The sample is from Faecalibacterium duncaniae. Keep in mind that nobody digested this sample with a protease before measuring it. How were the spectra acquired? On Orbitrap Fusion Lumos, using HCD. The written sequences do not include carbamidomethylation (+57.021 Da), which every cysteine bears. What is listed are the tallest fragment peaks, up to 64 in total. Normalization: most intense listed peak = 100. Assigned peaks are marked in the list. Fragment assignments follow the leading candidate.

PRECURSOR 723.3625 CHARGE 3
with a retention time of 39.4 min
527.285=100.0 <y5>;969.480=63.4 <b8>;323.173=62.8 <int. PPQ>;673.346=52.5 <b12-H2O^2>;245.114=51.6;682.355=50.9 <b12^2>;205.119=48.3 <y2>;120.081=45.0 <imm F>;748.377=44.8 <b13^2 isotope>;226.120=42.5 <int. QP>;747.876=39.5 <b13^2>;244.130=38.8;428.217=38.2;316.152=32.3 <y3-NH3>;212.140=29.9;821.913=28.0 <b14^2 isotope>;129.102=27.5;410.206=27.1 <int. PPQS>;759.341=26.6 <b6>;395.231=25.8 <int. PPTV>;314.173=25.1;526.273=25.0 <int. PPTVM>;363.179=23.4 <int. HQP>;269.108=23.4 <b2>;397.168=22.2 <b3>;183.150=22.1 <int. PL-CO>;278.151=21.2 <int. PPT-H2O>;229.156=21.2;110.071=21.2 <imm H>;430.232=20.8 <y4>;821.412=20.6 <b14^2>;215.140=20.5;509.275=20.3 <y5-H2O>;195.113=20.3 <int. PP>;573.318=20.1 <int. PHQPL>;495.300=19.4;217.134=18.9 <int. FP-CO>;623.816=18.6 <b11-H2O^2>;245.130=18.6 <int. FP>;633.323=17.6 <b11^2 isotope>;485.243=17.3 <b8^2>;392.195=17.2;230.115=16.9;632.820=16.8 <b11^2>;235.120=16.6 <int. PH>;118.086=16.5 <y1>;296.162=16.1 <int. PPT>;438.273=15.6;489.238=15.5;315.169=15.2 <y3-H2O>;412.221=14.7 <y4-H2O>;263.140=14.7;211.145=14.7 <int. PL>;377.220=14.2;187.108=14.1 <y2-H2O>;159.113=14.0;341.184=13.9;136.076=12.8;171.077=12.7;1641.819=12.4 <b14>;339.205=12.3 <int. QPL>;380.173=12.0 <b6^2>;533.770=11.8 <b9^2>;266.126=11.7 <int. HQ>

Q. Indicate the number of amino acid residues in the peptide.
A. Its length is 19 residues.

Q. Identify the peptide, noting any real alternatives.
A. MHQPHQPLPPTVMFPPQSV
Match confidence: 0.99